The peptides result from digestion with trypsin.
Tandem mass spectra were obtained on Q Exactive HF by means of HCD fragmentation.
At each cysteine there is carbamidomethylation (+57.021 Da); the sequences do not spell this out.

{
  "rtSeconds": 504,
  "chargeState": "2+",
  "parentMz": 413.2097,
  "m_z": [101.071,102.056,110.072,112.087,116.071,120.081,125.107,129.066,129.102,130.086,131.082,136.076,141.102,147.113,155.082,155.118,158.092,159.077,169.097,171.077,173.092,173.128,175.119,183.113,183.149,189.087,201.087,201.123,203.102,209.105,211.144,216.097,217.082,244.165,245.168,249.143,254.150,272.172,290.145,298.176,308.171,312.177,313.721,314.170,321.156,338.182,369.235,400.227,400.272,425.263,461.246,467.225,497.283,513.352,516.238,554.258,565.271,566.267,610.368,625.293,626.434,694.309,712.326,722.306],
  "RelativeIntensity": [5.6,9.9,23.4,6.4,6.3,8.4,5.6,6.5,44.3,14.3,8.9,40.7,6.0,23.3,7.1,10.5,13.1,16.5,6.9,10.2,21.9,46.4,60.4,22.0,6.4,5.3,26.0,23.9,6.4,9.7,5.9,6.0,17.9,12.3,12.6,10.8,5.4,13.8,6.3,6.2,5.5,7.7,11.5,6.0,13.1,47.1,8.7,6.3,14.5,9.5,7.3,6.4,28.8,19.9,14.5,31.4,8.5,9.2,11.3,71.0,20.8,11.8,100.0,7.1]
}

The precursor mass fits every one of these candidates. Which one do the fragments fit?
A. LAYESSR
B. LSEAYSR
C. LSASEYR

The answer is C, LSASEYR. Tally of matched b and y ions: 2 for A, 4 for B and 7 for C.

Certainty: 99%
Assigned peaks: 175.119 y1, 338.182 y2, 467.225 y3, 554.258 y4, 625.293 y5, 712.326 y6, 201.123 b2, 158.092 y1-NH3, 321.156 y2-NH3, 694.309 y6-H2O, 183.113 b2-H2O, 254.150 b3-H2O, 173.128 a2, 244.165 a3, 131.082 internal SA-CO, 159.077 internal SA, 189.087 internal SE-CO, 217.082 internal SE, 102.056 imm. E, 112.087 imm. R-NH3, 136.076 imm. Y